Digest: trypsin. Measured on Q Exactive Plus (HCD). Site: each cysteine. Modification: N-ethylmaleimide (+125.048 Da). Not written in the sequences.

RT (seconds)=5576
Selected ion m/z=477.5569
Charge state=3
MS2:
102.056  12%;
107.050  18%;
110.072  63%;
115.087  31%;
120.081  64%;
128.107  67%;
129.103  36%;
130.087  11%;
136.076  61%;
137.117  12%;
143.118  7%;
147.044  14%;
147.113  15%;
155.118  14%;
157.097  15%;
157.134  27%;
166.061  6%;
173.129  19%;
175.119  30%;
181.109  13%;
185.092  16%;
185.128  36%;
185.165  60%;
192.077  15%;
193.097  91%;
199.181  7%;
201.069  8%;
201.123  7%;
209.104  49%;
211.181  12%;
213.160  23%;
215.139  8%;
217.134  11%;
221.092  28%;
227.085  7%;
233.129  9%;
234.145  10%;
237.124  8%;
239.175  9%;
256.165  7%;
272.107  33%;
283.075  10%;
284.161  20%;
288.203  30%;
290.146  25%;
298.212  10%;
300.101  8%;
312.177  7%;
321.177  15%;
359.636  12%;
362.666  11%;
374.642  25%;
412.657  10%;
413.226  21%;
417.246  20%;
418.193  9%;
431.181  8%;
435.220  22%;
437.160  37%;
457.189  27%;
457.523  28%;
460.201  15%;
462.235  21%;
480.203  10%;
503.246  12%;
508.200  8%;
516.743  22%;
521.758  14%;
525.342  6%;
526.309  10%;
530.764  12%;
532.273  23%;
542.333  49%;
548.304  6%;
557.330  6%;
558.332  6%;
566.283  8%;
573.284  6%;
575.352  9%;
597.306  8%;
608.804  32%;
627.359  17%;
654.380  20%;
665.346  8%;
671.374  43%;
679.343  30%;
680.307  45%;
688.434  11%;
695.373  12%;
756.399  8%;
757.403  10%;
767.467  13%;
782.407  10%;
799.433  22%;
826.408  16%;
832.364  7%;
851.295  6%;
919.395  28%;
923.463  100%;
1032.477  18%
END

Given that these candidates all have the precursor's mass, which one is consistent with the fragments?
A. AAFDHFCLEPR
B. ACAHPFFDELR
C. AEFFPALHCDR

ACAHPFFDELR, listed as B. Ion types: b and y; matched: 3 for A, 13 for B and 3 for C.

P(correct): 99%
Annotated peaks: imm E (102.06) | imm H (110.07) | imm F (120.08) | y1 (175.12) | a2 (272.11) | y2 (288.20) | b2 (300.10) | y3 (417.25) | CAH internal (437.16) | y7(2+) (462.24) | a4 (480.20) | b4 (508.20) | y8-H2O(2+) (521.76) | y8(2+) (530.76) | y4 (532.27) | y9(2+) (566.28) | y5 (679.34) | y10(2+) (680.31) | y6 (826.41) | y7 (923.46)